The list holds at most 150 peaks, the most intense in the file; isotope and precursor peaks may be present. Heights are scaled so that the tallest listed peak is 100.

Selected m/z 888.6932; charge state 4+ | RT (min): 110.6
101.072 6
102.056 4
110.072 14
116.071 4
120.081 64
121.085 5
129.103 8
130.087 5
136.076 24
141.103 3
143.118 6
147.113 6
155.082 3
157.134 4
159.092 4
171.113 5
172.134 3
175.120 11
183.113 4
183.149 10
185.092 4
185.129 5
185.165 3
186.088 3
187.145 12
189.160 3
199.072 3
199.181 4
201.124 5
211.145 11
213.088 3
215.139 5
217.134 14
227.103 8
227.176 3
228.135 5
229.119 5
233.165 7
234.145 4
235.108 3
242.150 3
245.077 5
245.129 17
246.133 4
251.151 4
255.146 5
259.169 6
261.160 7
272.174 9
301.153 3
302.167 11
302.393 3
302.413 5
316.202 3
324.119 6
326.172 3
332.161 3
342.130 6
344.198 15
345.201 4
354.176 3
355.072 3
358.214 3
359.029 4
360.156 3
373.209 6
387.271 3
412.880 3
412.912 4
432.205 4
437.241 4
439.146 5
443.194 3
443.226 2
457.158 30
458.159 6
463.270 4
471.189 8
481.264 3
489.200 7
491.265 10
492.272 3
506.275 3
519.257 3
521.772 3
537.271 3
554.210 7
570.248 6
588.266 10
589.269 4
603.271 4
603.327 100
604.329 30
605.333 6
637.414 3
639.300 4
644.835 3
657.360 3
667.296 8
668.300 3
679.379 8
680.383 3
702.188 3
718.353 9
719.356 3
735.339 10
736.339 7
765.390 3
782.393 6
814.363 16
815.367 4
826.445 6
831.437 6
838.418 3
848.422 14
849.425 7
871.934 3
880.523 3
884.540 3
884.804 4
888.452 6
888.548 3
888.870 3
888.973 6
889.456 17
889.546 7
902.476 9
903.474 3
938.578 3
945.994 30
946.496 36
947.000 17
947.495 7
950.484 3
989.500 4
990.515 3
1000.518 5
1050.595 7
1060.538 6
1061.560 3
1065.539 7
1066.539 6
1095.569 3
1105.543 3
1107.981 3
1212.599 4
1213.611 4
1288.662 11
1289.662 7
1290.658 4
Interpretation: EDPFVFIPEDDPLFPPIEK[+114.0429]FYALDPSFPR
Probability correct: 99%
Precursor mass error: +2.8 ppm | Backbone bonds with an ion: 16 of 28 | From protein: RNA cytosine C(5)-methyltransferase NSUN2 (NSUN2, Q08J23) | Measured neutral mass: 3550.744 Da
Annotation: 175.120 -> y1, 272.174 -> y2, 506.275 -> y4, 603.327 -> y5, 302.167 -> y5^2+, 718.353 -> y6, 831.437 -> y7, 902.476 -> y8, 1065.539 -> y9, 1212.599 -> y10, 945.994 -> y15^2+, 245.077 -> b2, 342.130 -> b3, 489.200 -> b4, 588.266 -> b5, 735.339 -> b6, 848.422 -> b7, 255.146 -> y2-17, 245.129 -> y4-17^2+, 443.226 -> y8-17^2+, 324.119 -> b3-18, 471.189 -> b4-18, 102.056 -> a1, 157.134 -> int AL-28, 183.149 -> int IP-28, 185.092 -> int PS, 185.129 -> int AL, 201.124 -> int LD-28, 211.145 -> int IP, 213.088 -> int DP, 227.103 -> int PE, 229.119 -> int LD, 233.165 -> int FI-28, 235.108 -> int YA, 261.160 -> int FI, 326.172 -> int DPL, 332.161 -> int PSF, 344.198 -> int PFV, 358.214 -> int FIP, 360.156 -> int DPF, 437.241 -> int PPIE, 457.158 -> int PEDD, 491.265 -> int PFVF, 519.257 -> int EK[+114.0429]F, 554.210 -> int PEDDP, 667.296 -> int PEDDPL, 679.379 -> int PPIEK[+114.0429], 826.445 -> int PPIEK[+114.0429]F, 120.081 -> immonium F, 136.076 -> immonium Y, 121.085 -> immonium F iso1, 345.201 -> int PFV iso1, 458.159 -> int PEDD iso1, 492.272 -> int PFVF iso1, 589.269 -> b5 iso1, 604.329 -> y5 iso1, 605.333 -> y5 iso2, 668.300 -> int PEDDPL iso1, 680.383 -> int PPIEK[+114.0429] iso1, 719.356 -> y6 iso1, 736.339 -> b6 iso1, 849.425 -> b7 iso1, 903.474 -> y8 iso1, 946.496 -> y15^2+ iso1, 947.000 -> y15^2+ iso2, 947.495 -> y15^2+ iso3, 1066.539 -> y9 iso1, 1213.611 -> y10 iso1

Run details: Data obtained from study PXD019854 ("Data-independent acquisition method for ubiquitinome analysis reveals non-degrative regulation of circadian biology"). Origin (species): Homo sapiens. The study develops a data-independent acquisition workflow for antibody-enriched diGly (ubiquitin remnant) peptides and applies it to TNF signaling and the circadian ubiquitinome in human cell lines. Recorded for this sample: strain: U2OS; material: cells; treatment: MG132 (proteasome inhibitor); dose: 10 µM; time: 4 h; medium: DMEM with 10% fetal bovine serum; extract: diGly (K-ε-GG) antibody enrichment; fraction: pool P2. Protein cleavage by trypsin. MS/MS on Q Exactive, fragmentation by HCD.